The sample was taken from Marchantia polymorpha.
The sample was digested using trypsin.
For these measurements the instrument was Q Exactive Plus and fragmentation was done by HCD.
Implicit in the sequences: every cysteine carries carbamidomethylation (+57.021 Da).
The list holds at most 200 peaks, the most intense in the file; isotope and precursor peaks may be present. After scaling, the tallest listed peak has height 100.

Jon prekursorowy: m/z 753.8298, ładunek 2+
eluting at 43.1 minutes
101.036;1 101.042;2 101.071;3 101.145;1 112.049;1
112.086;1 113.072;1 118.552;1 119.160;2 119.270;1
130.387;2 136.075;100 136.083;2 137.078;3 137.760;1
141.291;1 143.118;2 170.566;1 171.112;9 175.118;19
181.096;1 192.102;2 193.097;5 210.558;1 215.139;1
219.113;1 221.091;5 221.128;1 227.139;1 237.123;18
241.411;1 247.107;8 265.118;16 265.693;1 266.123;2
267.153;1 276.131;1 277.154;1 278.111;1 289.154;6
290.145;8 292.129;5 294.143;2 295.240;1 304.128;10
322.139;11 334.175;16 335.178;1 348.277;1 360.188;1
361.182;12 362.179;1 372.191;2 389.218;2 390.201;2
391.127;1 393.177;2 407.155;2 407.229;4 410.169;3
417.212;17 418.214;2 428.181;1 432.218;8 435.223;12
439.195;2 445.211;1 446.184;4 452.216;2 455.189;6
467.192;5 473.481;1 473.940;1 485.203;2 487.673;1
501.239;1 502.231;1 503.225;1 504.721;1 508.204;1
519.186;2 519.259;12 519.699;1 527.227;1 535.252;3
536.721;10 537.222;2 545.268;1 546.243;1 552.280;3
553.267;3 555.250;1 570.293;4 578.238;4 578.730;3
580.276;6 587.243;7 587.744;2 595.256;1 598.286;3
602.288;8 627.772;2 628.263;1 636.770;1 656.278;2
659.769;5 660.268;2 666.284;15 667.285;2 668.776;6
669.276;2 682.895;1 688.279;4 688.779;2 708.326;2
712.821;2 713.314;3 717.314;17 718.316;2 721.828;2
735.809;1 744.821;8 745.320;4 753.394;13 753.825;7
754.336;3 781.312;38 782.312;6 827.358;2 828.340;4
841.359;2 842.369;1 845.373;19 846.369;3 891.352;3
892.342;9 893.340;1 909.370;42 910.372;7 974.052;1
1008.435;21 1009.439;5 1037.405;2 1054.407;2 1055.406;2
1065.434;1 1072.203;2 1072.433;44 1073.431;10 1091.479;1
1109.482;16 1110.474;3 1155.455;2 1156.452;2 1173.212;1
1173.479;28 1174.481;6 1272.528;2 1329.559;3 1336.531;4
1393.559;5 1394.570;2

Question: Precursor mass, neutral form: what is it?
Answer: 1505.645 Da, i.e. (m/z − 1.00728) × 2.

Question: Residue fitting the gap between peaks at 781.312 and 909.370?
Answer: The separation is 128.058, consistent with glutamine (Q) at residue mass 128.059.

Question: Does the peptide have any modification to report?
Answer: Yes, the peptide has oxidation on M8.

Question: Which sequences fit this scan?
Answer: LGYTYQDM[Oxidation]SAADR
Estimated confidence: confident
Alternative assignments: none

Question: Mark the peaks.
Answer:
imm. Q 101.071
imm. R-NH3 112.086
imm. Y 136.075
imm. Y isotope 137.078
a2 143.118
b2 171.112
y1 175.118
int. GY-CO 193.097
int. GY 221.091
int. YT-CO 237.123
int. YT-H2O 247.107
int. YT 265.118
int. YT isotope 266.123
y2 290.145
int. YQ 292.129
int. GYT-H2O 304.128
int. GYT 322.139
b3 334.175
b3 isotope 335.178
y3 361.182
int. QDM[Oxidation] 391.127
int. TYQ 393.177
int. YQD 407.155
a4 407.229
int. YTY-H2O 410.169
b4-H2O 417.212
b4-H2O isotope 418.214
int. YTY 428.181
y4 432.218
b4 435.223
y8-H2O 2+ 446.184
y8 2+ 455.189
int. GYTY 485.203
y5-H2O 501.239
y9-CH4SO 2+ 504.721
int. TYQD 508.204
y9 2+ 536.721
y9 2+ isotope 537.222
a5 570.293
y10-H2O 2+ 578.238
y10-NH3 2+ 578.730
b5-H2O 580.276
y10 2+ 587.243
y10 2+ isotope 587.744
b5 598.286
y6-CH4SO 602.288
y11-H2O 2+ 659.769
y11-H2O 2+ isotope 660.268
y6 666.284
y6 isotope 667.285
y11 2+ 668.776
y11 2+ isotope 669.276
y12-H2O 2+ 688.279
y12-H2O 2+ isotope 688.779
b6-H2O 708.326
y7-CH4SO 717.314
y7-CH4SO isotope 718.316
prec-CH4SO 2+ 721.828
prec-H2O 2+ 744.821
prec-H2O 2+ isotope 745.320
prec 2+ 753.825
y7 781.312
y7 isotope 782.312
y8-CH4SO 845.373
y8-H2O 891.352
y8-NH3 892.342
y8-NH3 isotope 893.340
y8 909.370
y8 isotope 910.372
y9-CH4SO 1008.435
y9-CH4SO isotope 1009.439
y9 1072.433
y9 isotope 1073.431
y10-CH4SO 1109.482
y10 1173.479
y10 isotope 1174.481
y12-CH4SO 1329.559
y11 1336.531
y12 1393.559
y12 isotope 1394.570

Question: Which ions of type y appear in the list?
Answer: y1, y2, y3, y4, y6, y7, y8, y9, y10, y11 and y12.